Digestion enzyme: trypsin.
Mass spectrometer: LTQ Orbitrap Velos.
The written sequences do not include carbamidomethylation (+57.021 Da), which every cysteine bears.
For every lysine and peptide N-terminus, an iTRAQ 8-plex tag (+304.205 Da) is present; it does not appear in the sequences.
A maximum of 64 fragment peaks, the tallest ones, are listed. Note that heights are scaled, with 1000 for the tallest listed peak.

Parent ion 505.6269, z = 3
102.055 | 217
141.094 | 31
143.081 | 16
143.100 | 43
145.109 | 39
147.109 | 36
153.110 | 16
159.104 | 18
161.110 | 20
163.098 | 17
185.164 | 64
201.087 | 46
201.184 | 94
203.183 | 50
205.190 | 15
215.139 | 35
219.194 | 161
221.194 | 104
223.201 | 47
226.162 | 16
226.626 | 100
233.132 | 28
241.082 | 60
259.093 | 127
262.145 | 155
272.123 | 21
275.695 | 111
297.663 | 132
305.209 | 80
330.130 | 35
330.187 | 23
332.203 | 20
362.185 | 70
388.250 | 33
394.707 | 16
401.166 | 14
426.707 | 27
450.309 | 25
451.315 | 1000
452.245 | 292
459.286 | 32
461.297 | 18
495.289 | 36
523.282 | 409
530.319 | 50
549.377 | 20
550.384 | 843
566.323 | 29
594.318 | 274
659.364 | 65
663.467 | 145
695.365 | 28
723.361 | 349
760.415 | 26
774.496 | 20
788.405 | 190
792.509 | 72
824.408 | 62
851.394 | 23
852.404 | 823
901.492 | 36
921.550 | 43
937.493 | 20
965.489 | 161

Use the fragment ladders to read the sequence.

Converting the precursor at m/z 505.6269 (3+) to neutral mass gives 1513.859 Da.

Beginning at water plus a proton (19.018), read the y ions from the C-terminus:
y1 451.315: +432.297 = K(+304.21)
y2 550.384: +99.069 = V
y3 663.467: +113.083 = L/I
y4 792.509: +129.042 = E
y5 921.550: +129.041 = E
Whole peptide (MH+) minus the last y ion: 593.32 = a gap, left open

b fragments, read from the N-terminus, starting with one proton (1.007):
b1 452.245: +451.238 = M(+15.99) with the terminal +304.21
b2 523.282: +71.037 = A
b3 594.318: +71.036 = A
b4 723.361: +129.043 = E
b5 852.404: +129.043 = E
b6 965.489: +113.085 = L/I
Interval from the last b ion to the full peptide (MH+ less H2O): 531.37 = a gap that may be K(+304.21) + V (this step gives no order)

Record: peptide M[+15.9949]AAEEIVK, matched; mass 1513.864 Da, calculated. These steps cannot tell L from I.

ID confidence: 0.99
Marked peaks:
- 451.315: y1
- 226.162: y1 2+
- 550.384: y2
- 275.695: y2 2+
- 663.467: y3
- 792.509: y4
- 921.550: y5
- 452.245: b1
- 523.282: b2
- 594.318: b3
- 723.361: b4
- 852.404: b5
- 965.489: b6
- 774.496: y4-H2O
- 459.286: b2-CH4SO
- 530.319: b3-CH4SO
- 659.364: b4-CH4SO
- 788.405: b5-CH4SO
- 901.492: b6-CH4SO
- 495.289: a2
- 566.323: a3
- 695.365: a4
- 824.408: a5
- 937.493: a6
- 143.081: int. AA
- 201.087: int. AE
- 241.082: int. EE-H2O
- 259.093: int. EE
- 272.123: int. AAE
- 330.130: int. AEE
- 401.166: int. AAEE
- 102.055: imm(E)
- 305.209: tag ion